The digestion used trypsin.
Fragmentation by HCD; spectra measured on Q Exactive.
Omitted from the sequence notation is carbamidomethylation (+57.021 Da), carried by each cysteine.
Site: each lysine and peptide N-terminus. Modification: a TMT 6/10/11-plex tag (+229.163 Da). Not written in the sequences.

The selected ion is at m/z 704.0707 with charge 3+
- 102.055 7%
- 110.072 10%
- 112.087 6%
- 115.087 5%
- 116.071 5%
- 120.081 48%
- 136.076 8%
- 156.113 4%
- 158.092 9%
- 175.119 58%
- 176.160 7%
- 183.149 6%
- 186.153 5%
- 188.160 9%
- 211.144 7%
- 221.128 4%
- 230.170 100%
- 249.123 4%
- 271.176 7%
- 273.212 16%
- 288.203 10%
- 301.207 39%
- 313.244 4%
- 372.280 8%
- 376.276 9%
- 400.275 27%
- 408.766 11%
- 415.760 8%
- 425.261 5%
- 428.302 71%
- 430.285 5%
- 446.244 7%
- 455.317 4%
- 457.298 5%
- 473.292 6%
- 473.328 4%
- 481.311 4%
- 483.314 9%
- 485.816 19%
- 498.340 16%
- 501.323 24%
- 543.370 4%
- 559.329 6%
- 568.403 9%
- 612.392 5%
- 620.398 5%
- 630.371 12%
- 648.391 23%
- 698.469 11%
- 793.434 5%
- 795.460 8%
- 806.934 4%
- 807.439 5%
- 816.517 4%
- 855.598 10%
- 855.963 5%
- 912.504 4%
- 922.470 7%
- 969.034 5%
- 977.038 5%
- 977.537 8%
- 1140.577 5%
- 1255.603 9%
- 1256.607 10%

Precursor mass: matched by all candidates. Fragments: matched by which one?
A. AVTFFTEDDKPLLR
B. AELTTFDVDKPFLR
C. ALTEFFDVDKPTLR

AVTFFTEDDKPLLR, labeled A. Matched b and y ions stand at 15 for A, 3 for B and 3 for C.

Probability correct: 0.99
Explained peaks: imm. E (102.055) | imm. R-17 (112.087) | imm. F (120.081) | y(1)-17 (158.092) | y(1) (175.119) | PL-28 internal (183.149) | PL internal (211.144) | TF-28 internal (221.128) | whole tag (230.170) | TF internal (249.123) | y(2)-17 (271.176) | a(1) (273.212) | y(2) (288.203) | b(1) (301.207) | a(2) (372.280) | b(2) (400.275) | y(5)^2 (428.302) | KP internal (455.317) | DK internal (473.292) | a(3) (473.328) | y(4)-17 (481.311) | b(3)-18 (483.314) | y(6)^2 (485.816) | y(4) (498.340) | b(3) (501.323) | KPL internal (568.403) | a(4) (620.398) | b(4) (648.391) | b(5) (795.460) | b(10)^2 (806.934) | b(10)^2 iso1 (807.439) | y(5) (855.598) | y(12)^2 (855.963) | b(8) (1140.577) | b(9) (1255.603) | b(9) iso1 (1256.607)